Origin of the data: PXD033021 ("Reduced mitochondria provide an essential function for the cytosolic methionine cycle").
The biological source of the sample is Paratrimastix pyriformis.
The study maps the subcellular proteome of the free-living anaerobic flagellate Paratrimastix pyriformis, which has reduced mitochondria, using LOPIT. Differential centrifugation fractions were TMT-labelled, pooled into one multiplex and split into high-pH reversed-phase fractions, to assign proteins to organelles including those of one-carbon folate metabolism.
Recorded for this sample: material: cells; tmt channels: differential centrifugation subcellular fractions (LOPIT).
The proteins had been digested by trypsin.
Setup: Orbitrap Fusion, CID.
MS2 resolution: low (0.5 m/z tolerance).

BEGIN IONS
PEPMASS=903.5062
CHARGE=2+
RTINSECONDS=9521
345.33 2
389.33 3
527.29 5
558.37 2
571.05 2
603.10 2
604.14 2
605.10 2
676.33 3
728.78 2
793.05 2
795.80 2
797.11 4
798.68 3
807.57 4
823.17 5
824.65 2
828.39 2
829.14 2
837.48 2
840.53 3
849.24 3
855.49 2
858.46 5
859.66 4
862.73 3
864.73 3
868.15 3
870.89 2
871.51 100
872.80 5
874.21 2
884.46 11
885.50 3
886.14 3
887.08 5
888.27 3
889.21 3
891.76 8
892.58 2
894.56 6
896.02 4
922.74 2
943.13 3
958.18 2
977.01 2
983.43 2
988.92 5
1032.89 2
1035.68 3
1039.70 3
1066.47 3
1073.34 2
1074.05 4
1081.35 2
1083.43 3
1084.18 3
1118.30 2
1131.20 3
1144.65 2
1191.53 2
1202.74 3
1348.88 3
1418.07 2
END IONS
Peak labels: 389.33 y3+ +LTR, 884.46 y8+, 345.33 b1+ +[TMT6plex]-D, 676.33 b4+ +IFA, 885.50 y8+ isotope
Suggested sequence: [TMT6plex]-DIFAM[Oxidation]VPLVADLTR [very likely]
Molecular formula: C79[13C]4H137N18[15N]O23S
Monoisotopic mass: 1804.9960 Da
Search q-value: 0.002
Protein's organism: Paratrimastix pyriformis
Observed mass: 1804.998 Da